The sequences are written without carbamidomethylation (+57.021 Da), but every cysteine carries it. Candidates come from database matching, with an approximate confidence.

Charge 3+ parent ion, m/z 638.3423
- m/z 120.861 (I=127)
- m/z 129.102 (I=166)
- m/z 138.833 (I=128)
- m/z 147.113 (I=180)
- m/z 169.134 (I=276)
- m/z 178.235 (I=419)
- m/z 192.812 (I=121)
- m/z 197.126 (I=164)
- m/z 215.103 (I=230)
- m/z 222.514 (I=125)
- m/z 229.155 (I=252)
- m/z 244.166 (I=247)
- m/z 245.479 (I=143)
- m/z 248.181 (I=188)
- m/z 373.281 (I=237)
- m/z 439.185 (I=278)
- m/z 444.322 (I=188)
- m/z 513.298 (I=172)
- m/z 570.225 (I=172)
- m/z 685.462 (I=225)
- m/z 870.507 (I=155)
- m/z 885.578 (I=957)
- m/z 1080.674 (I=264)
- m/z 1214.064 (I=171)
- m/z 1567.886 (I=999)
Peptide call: VDMPPEDMLSLQLALLK
Conf.: 90%
Elemental formula: C85H145N19O26S2
Calculated monoisotopic mass: 1912.0050 Da
Precursor error: +0.1 ppm
Matched intensity: 55%
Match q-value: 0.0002
Protein's organism: Trichoplusia ni
Precursor neutral mass: 1912.005 Da
Residues whose order the peaks leave open: V1-D2, P4-L9, S10-L11, Q12-L13
Marked peaks: 129.102: y1-H2O, 147.113: y1, 215.103: b2, 373.281: y3, 439.185: internal PPED, 444.322: y4, 570.225: internal PPEDM, 685.462: y6, 885.578: y8, 1567.886: y14

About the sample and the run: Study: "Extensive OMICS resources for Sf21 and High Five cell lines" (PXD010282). Species in the dataset: Spodoptera frugiperda and Trichoplusia ni. Experimental condition: strain: High Five; material: cells; extract: tryptic peptides, high pH reversed-phase prefractionated; method: MaxQuant Andromeda peak list, HCD FTMS. Peptides were generated by digestion with trypsin. Fragments with a clear isotope pattern were recalculated as singly charged ions.